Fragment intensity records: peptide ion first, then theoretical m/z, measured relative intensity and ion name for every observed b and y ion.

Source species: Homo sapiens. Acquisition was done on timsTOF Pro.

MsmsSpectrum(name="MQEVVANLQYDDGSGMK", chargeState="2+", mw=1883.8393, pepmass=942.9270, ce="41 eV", peakList=[(260.11, 419, "b2"), (335.17, 188, "y3"), (389.15, 424, "b3"), (479.23, 330, "y5"), (488.22, 319, "b4"), (587.29, 345, "b5"), (658.32, 429, "b6"), (709.28, 471, "y7"), (772.37, 314, "b7"), (872.35, 173, "y8"), (885.45, 220, "b8"), (1000.40, 345, "y9"), (1013.51, 544, "b9"), (1113.49, 1000, "y10"), (1227.53, 408, "y11"), (1298.57, 571, "y12"), (1397.64, 408, "y13"), (1550.68, 440, "b14")])

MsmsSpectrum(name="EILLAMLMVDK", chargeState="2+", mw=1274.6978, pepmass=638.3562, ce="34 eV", peakList=[(361.21, 275, "y3"), (492.25, 908, "y4"), (605.33, 673, "y5"), (736.37, 775, "y6"), (807.41, 418, "y7"), (920.49, 1000, "y8"), (1033.58, 673, "y9")])

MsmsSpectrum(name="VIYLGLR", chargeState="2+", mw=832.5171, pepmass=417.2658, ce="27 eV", peakList=[(288.20, 521, "y2"), (345.22, 593, "y3"), (458.31, 448, "y4"), (621.37, 1000, "y5"), (734.46, 376, "y6")])

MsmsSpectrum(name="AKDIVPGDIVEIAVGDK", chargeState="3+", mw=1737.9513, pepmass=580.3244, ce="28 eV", peakList=[(262.14, 491, "y2"), (315.17, 586, "b3"), (319.16, 704, "y3"), (415.73, 574, "y8^2"), (418.23, 970, "y4"), (428.25, 391, "b4"), (455.26, 485, "b9^2"), (489.27, 1000, "y5"), (527.32, 497, "b5"), (569.31, 343, "b11^2"), (602.35, 468, "y6"), (606.83, 385, "y12^2"), (624.37, 320, "b6"), (681.39, 521, "b7"), (731.39, 349, "y7"), (796.42, 882, "b8"), (830.46, 621, "y8"), (909.50, 266, "b9"), (943.55, 408, "y9"), (1008.57, 379, "b10"), (1058.57, 142, "y10"), (1115.59, 219, "y11")])

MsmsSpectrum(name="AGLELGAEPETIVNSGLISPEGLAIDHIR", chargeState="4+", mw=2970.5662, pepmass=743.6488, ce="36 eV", peakList=[(371.19, 383, "b4"), (512.28, 654, "y9^2"), (560.81, 589, "y10^2"), (612.34, 505, "b7"), (653.37, 589, "y5"), (717.41, 841, "y13^2"), (724.41, 701, "y6"), (741.38, 449, "b8"), (789.44, 869, "y15^2"), (837.49, 411, "y7"), (895.99, 720, "y17^2"), (952.53, 1000, "y18^2"), (967.47, 570, "b10"), (1068.52, 990, "b11"), (1120.61, 682, "y10"), (1181.60, 439, "b12"), (1207.64, 710, "y11"), (1320.73, 178, "y12")])

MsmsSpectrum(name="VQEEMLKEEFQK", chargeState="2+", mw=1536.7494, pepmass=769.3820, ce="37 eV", peakList=[(357.18, 1000, "b3"), (680.33, 891, "y5"), (730.34, 109, "b6"), (808.42, 337, "y6"), (921.50, 370, "y7"), (987.48, 370, "b8"), (1116.52, 565, "b9"), (1181.59, 478, "y9"), (1310.63, 891, "y10")])

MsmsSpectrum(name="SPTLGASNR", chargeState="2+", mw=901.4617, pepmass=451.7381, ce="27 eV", peakList=[(376.19, 1000, "y3"), (447.23, 729, "y4"), (504.25, 729, "y5"), (617.34, 262, "y6"), (718.38, 738, "y7"), (728.36, 486, "b8")])

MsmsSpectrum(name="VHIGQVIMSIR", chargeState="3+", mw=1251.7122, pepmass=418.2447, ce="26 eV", peakList=[(237.13, 96, "b2"), (268.15, 86, "b5^2"), (288.20, 73, "y2"), (310.18, 53, "y5^2"), (350.22, 247, "b3"), (375.24, 113, "y3"), (407.24, 238, "b4"), (506.28, 1000, "y4"), (535.30, 198, "b5"), (577.33, 56, "y10^2"), (619.36, 448, "y5"), (634.37, 282, "b6"), (718.43, 69, "y6"), (747.45, 84, "b7"), (903.51, 25, "y8")])

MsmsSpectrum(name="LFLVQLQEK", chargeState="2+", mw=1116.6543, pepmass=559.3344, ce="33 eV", peakList=[(261.16, 285, "b2"), (276.16, 159, "y2"), (374.24, 129, "b3"), (404.21, 94, "y3"), (473.31, 192, "b4"), (517.30, 397, "y4"), (601.37, 200, "b5"), (645.36, 765, "y5"), (714.45, 129, "b6"), (744.43, 1000, "y6"), (857.51, 689, "y7"), (1004.58, 211, "y8")])

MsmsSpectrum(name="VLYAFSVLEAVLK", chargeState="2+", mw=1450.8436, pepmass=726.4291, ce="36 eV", peakList=[(213.16, 1000, "b2"), (376.22, 780, "b3"), (447.26, 743, "b4"), (672.43, 936, "y6"), (771.50, 642, "y7"), (780.43, 560, "b7"), (858.53, 642, "y8"), (1005.60, 651, "y9"), (1076.64, 651, "y10"), (1239.70, 376, "y11")])

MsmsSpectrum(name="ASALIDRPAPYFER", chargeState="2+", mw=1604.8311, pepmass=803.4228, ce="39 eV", peakList=[(230.11, 1000, "b3"), (343.20, 657, "b4"), (456.28, 294, "b5"), (571.31, 627, "b6"), (879.44, 774, "y7"), (895.50, 961, "b9"), (1155.62, 843, "b11"), (1302.68, 461, "b12")])